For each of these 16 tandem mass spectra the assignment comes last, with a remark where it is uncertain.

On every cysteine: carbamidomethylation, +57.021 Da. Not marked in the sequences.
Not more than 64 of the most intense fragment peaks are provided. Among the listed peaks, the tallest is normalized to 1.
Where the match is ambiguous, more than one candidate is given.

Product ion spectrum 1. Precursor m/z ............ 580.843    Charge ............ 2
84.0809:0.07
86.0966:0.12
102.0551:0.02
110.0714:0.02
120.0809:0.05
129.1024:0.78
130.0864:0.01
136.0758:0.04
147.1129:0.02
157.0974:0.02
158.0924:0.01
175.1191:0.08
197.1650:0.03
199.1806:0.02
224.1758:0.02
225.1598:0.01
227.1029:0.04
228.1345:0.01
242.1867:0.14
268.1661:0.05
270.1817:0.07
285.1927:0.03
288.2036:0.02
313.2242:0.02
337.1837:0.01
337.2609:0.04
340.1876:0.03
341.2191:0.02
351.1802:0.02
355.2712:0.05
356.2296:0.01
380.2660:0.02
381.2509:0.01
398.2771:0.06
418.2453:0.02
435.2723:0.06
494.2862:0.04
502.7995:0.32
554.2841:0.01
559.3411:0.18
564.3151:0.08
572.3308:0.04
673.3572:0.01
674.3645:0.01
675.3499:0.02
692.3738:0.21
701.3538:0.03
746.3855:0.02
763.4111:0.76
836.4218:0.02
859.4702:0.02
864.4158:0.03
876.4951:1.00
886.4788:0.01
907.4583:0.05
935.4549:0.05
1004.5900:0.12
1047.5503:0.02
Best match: [+42.0106]-IKLAQEFLR at M+1 (90%)
Residues the ladder does not order: none
Identified fragments:
84.0809: imm K-NH3
86.0966: imm L/I
102.0551: imm E
120.0809: imm F
158.0924: y1-NH3
175.1191: y1
242.1867: KL internal
288.2036: y2
313.2242: KLA internal
418.2453: y3-NH3
435.2723: y3
494.2862: y8-NH3(2+)
502.7995: y8(2+)
564.3151: y4
674.3645: y5-H2O
675.3499: y5-NH3
692.3738: y5
746.3855: y6-NH3
763.4111: y6
859.4702: y7-NH3
876.4951: y7
1004.5900: y8

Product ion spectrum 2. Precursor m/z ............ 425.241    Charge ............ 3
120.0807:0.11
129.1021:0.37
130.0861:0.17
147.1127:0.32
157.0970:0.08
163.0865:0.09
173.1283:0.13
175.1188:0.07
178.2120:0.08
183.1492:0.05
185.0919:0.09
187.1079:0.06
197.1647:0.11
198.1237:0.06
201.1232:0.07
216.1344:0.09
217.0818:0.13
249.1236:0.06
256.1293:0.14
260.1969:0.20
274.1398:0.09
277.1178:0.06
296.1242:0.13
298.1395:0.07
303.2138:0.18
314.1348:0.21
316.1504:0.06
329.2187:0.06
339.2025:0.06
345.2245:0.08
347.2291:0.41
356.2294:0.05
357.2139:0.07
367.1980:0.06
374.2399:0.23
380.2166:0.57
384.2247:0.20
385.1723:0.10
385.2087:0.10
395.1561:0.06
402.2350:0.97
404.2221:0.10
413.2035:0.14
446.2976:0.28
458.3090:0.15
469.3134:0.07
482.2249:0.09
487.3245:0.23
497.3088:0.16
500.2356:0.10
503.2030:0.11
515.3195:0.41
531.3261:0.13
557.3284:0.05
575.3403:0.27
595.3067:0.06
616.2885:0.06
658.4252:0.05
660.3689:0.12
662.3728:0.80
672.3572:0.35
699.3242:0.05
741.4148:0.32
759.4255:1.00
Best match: IDSVEKNLNLK at M+1 (45%) / IDSVEKN[+0.9840]LNLK (40%)
A deamidated peptide is hard to tell from a heavier isotope of the unmodified one.
Identified fragments, assuming the first:
129.1021: y1-H2O
130.0861: y1-NH3
147.1127: y1
201.1232: a2
260.1969: y2
298.1395: b3-H2O
316.1504: b3
356.2294: y3-H2O
357.2139: y3-NH3
374.2399: y3
469.3134: y4-H2O
487.3245: y4
672.3572: b6

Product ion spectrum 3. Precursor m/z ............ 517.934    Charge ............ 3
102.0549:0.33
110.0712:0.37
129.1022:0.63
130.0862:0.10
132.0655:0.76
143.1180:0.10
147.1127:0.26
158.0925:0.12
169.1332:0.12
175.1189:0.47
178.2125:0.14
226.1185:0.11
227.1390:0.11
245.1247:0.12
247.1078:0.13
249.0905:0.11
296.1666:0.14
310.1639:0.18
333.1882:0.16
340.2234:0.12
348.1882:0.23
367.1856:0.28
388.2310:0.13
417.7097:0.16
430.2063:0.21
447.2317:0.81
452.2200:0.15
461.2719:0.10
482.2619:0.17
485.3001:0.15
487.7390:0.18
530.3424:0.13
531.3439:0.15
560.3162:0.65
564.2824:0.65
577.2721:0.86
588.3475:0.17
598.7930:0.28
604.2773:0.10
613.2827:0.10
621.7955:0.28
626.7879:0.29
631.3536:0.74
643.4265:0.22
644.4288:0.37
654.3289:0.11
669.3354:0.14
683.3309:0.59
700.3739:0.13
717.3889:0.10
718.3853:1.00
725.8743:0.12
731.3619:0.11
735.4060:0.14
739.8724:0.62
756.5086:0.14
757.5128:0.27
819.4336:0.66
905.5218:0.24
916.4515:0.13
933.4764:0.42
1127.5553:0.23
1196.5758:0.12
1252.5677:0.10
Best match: unidentified

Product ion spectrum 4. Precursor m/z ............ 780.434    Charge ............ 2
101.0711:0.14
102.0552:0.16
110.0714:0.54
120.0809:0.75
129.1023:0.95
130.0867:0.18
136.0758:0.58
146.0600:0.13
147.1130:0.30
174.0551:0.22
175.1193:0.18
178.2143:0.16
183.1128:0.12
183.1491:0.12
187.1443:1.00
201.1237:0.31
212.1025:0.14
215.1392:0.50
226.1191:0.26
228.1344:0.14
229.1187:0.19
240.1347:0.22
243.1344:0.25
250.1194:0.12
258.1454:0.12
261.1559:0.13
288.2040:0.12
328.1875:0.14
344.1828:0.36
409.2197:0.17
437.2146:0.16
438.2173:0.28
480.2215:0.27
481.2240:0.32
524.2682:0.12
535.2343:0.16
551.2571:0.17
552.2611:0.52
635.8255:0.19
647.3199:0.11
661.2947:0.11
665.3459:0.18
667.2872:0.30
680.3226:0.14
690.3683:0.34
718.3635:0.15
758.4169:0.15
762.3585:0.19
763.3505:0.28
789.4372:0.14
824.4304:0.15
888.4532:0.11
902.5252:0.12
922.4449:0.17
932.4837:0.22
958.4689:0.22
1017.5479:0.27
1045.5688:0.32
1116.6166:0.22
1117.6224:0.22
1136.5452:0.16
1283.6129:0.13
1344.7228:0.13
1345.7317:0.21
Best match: unknown

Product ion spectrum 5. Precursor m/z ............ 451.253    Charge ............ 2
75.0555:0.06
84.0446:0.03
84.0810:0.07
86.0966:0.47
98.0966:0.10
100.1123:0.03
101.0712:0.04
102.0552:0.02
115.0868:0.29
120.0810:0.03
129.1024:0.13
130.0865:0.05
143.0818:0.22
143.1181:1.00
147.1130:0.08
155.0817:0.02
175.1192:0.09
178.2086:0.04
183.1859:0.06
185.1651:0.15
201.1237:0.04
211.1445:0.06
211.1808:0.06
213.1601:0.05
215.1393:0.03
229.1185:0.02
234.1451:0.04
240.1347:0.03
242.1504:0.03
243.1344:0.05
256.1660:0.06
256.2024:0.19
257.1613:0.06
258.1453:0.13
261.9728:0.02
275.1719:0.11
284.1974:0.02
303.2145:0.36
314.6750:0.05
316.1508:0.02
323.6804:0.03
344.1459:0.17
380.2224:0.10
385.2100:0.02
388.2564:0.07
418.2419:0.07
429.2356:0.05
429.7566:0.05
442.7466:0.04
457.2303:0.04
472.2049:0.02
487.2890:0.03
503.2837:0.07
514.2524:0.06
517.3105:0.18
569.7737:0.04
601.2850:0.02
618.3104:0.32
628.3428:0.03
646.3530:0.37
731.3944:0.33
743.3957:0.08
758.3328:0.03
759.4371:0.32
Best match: [+42.0106]-IKN[+0.9840]N[+0.9840]LQK (99%)
Residues the ladder does not order: I1-K2
Identified fragments:
84.0446: imm Q-NH3
84.0810: imm K-NH3
86.0966: imm L/I
101.0712: imm Q
129.1024: y1-H2O
130.0865: y1-NH3
147.1130: y1
256.2024: a2
257.1613: y2-H2O
258.1453: y2-NH3
275.1719: y2
284.1974: b2
344.1459: N[+0.9840]N[+0.9840]L internal
388.2564: y3
472.2049: N[+0.9840]N[+0.9840]LQ internal
503.2837: y4
514.2524: b4
601.2850: y5-NH3
618.3104: y5

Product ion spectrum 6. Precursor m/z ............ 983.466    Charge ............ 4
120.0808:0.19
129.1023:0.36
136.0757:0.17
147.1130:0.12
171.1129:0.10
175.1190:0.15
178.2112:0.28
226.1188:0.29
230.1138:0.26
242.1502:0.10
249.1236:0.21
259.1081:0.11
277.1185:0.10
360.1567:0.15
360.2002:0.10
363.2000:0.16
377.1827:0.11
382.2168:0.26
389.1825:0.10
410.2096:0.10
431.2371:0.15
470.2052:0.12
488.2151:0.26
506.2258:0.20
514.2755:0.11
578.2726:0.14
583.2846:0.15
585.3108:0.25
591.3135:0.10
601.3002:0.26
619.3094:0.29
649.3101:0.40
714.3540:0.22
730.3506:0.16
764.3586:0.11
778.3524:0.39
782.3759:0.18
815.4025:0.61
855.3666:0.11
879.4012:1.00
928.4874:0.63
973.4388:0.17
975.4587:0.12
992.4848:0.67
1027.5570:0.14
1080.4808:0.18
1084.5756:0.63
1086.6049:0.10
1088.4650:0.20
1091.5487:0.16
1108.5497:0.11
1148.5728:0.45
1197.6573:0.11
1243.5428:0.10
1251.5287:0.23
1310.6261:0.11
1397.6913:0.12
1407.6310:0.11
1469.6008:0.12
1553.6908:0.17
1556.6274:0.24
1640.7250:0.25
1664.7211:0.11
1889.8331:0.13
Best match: none found

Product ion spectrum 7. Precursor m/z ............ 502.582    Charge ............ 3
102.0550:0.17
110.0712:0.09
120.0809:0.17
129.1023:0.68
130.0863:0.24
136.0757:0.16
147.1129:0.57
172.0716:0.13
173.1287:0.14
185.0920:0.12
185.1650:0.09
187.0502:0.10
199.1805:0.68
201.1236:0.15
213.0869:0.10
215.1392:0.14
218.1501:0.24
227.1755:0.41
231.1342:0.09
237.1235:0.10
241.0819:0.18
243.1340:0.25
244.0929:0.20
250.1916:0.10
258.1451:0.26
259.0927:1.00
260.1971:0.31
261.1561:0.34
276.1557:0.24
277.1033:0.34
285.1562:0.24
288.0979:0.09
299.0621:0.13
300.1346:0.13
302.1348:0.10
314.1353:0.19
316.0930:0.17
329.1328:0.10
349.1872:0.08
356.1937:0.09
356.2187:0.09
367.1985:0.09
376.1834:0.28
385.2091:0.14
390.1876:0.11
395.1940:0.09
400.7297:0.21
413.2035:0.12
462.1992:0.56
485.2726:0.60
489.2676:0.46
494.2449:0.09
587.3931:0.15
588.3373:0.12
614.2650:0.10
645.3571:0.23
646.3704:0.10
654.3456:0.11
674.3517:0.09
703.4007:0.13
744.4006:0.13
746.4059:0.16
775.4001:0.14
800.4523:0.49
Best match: NLKELTTNTN[+0.9840]N[+0.9840]NK (50%) / NLKELTTN[+0.9840]TNN[+0.9840]NK (20%) / NLKELTTNTN[+0.9840]NN[+0.9840]K (10%)
Localization is not certain.
Identified fragments, assuming the first:
102.0550: imm E
129.1023: y1-H2O
130.0863: y1-NH3
147.1129: y1
261.1561: y2
376.1834: y3
400.7297: b7(2+)
485.2726: b4
800.4523: b7

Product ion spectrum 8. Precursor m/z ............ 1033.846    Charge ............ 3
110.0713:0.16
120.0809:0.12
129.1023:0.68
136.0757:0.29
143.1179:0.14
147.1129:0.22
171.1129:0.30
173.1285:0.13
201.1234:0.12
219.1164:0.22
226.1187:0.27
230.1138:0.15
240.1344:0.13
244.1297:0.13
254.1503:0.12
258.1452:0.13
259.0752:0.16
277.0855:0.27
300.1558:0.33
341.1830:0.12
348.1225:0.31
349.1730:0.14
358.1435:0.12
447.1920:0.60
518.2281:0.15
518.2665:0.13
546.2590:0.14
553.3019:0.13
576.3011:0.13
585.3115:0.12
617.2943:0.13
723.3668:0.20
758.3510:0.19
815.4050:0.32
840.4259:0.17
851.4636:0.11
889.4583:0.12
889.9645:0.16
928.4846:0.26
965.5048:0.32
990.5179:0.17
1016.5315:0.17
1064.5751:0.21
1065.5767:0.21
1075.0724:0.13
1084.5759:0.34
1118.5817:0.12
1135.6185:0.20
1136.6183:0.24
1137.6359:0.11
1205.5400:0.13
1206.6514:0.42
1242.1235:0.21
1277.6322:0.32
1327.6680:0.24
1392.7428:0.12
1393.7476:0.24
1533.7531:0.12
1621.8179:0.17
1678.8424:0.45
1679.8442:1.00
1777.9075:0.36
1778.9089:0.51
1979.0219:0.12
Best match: VAEM[+15.9949]VASCSGLTVVGGGDSVAAVNKFNLSDK at M+1 (99%)
Residues the ladder does not order: V1-A2, S7-V13, G16-D18, S19-V20, N27-L28, S29-D30
Identified fragments:
120.0809: imm F
129.1023: y1-H2O
143.1179: a2
147.1129: y1
171.1129: b2
240.1344: VAS-H2O internal
244.1297: y2-H2O
258.1452: VAS internal
300.1558: b3
348.1225: AEM[+15.9949] internal
349.1730: y3
447.1920: b4
518.2665: a5
546.2590: b5
553.3019: b6-CH4SO
576.3011: y5
617.2943: b6
723.3668: y6
851.4636: y7
889.4583: y18(2+)
889.9645: y18(2+) isotope
965.5048: y8
1064.5751: y9
1065.5767: y9 isotope
1118.5817: y10-NH3
1135.6185: y10
1136.6183: y10 isotope
1137.6359: y10 2nd isotope
1206.6514: y11
1392.7428: y13
1393.7476: y13 isotope
1621.8179: y16
1678.8424: y17
1679.8442: y17 isotope
1777.9075: y18
1778.9089: y18 isotope

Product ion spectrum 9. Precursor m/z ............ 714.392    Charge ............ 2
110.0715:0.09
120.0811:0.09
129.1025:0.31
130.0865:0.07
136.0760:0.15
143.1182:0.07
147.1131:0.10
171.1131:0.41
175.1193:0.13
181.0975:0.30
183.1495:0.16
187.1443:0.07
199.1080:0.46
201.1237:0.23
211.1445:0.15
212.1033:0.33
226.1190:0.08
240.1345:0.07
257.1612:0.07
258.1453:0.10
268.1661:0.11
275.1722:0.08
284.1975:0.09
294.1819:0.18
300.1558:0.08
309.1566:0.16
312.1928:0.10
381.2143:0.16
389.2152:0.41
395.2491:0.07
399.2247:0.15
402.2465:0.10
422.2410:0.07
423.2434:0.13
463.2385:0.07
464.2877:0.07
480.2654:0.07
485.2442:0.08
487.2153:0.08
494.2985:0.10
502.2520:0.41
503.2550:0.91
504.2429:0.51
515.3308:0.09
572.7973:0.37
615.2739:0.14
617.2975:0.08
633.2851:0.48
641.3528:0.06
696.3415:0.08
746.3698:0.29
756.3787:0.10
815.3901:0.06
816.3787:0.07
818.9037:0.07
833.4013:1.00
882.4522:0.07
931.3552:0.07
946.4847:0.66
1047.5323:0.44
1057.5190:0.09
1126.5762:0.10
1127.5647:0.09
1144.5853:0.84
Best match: unknown

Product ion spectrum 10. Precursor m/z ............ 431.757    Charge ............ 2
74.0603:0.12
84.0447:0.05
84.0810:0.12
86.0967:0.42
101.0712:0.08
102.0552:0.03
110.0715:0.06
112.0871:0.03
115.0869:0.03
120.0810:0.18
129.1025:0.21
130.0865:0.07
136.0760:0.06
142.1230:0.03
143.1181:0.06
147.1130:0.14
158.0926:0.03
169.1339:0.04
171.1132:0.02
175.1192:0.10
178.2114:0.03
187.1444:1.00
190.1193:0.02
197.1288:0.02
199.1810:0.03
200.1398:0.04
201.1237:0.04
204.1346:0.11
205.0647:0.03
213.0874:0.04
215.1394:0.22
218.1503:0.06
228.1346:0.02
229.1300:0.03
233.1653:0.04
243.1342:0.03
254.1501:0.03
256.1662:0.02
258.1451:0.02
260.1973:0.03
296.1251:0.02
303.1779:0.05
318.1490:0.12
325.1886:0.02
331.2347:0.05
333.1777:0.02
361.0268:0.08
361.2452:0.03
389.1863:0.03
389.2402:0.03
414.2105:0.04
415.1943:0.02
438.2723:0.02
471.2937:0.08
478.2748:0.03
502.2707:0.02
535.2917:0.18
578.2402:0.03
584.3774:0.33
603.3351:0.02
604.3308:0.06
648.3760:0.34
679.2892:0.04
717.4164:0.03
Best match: TLLGM[+15.9949]IAK (99%)
Residues the ladder does not order: T1-L2
Identified fragments:
74.0603: a1
84.0810: imm K-NH3
86.0967: imm L/I
129.1025: y1-H2O
130.0865: y1-NH3
143.1181: LG-CO internal
147.1130: y1
171.1132: LG internal
187.1444: a2
197.1288: b2-H2O
200.1398: y2-H2O
201.1237: y2-NH3
205.0647: GM[+15.9949] internal
215.1394: b2
218.1503: y2
318.1490: LGM[+15.9949] internal
331.2347: y3
389.1863: GM[+15.9949]IA internal
471.2937: y5-CH4SO
478.2748: y4
535.2917: y5
584.3774: y6-CH4SO
648.3760: y6

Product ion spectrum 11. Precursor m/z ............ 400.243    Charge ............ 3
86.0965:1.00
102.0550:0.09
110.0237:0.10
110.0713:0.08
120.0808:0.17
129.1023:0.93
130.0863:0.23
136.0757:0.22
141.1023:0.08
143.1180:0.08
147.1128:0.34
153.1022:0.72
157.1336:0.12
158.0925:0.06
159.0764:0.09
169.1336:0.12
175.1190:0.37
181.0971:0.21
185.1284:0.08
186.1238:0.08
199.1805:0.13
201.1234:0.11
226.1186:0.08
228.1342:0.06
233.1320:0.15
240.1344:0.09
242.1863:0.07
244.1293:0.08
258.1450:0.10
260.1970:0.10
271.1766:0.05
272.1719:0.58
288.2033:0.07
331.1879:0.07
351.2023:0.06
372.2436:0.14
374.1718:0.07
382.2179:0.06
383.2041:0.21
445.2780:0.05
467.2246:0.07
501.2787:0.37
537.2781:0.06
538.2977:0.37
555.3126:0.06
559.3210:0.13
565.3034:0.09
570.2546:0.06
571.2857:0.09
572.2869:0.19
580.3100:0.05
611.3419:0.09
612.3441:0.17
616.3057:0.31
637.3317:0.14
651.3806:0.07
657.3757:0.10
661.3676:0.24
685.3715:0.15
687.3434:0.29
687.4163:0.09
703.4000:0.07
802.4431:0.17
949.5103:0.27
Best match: not identified

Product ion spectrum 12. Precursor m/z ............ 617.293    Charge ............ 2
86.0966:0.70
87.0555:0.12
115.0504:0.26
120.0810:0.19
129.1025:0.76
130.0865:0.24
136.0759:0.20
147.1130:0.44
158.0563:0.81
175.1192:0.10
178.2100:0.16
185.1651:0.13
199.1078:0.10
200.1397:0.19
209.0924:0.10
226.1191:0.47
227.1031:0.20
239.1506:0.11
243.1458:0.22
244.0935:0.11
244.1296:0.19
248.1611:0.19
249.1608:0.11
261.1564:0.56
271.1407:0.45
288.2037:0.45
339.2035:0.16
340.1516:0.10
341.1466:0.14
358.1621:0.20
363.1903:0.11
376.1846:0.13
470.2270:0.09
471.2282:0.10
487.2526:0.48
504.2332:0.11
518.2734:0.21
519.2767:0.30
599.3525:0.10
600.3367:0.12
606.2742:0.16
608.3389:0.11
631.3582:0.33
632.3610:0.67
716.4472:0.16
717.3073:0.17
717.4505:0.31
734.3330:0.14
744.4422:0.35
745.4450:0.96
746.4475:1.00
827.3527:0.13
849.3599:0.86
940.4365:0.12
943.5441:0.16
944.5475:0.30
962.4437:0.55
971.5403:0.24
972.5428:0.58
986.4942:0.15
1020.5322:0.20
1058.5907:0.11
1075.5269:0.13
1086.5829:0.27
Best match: none found

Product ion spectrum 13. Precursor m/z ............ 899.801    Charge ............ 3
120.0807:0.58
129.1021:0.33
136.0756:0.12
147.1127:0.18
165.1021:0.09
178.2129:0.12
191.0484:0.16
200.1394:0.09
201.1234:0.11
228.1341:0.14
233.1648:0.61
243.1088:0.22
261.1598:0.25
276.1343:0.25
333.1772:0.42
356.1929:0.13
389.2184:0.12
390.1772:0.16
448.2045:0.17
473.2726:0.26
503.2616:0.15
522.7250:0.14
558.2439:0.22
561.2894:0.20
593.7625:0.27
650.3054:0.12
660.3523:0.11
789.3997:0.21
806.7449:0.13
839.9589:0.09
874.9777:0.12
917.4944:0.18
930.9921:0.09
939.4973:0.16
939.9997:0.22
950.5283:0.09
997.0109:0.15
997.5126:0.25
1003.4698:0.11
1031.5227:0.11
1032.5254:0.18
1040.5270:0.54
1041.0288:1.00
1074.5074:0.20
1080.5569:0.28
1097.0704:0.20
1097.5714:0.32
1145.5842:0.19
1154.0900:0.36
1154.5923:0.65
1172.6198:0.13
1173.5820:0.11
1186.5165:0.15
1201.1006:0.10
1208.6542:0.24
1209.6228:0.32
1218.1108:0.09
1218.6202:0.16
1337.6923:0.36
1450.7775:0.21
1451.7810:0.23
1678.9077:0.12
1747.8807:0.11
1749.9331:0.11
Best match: no reliable match

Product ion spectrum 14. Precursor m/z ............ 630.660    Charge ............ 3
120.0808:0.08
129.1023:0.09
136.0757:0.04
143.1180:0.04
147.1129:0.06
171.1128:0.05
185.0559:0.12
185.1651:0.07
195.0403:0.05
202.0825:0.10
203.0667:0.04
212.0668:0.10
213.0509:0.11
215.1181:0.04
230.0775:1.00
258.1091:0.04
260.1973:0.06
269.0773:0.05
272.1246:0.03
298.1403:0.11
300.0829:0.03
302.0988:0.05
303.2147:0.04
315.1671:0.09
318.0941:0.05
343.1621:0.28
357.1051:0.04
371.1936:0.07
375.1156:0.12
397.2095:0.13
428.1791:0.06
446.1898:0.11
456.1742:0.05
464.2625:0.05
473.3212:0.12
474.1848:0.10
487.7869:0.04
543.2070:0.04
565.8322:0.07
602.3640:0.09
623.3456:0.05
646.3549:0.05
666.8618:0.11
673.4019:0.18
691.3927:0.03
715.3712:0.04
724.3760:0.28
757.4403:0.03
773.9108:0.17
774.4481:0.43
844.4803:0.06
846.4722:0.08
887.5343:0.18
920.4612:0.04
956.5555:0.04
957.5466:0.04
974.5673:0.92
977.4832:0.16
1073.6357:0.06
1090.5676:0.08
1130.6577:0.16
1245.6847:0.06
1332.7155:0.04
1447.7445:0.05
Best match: not identified

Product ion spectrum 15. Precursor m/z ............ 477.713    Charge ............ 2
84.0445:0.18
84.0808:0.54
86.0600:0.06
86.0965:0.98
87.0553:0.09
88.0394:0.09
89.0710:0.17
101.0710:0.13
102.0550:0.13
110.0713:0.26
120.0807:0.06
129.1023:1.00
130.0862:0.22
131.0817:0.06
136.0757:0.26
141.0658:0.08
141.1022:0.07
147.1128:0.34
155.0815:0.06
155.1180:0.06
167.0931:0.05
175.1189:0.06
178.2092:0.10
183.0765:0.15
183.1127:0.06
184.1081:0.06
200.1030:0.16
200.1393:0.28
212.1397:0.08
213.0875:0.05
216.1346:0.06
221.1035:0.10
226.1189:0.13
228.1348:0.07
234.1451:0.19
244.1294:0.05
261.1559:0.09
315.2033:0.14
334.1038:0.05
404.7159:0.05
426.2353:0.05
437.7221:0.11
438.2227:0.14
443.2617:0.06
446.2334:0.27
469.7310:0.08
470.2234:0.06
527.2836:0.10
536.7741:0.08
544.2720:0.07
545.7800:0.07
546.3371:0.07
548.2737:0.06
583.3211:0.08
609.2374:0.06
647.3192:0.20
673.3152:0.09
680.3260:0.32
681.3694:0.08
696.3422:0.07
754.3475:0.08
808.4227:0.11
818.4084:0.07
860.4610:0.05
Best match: unknown

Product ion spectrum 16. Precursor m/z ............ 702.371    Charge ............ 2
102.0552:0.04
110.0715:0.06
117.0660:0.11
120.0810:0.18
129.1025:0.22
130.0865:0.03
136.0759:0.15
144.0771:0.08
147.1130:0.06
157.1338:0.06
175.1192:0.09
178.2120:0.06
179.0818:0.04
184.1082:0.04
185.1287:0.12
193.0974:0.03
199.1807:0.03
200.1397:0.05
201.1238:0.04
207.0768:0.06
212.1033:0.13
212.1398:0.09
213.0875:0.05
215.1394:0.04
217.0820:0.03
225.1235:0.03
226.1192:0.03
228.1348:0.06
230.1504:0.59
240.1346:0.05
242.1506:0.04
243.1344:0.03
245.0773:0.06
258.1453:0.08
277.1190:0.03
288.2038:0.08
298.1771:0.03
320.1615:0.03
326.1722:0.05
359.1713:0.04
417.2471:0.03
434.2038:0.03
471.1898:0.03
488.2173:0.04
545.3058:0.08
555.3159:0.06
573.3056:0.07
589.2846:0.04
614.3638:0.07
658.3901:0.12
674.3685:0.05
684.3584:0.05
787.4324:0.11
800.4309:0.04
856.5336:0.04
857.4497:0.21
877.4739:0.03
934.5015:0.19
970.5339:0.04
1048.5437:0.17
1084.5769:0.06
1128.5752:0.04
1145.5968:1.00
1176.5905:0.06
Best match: no peptide assigned

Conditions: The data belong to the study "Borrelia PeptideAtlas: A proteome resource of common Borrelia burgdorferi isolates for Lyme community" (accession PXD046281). The sample originates from Borreliella burgdorferi.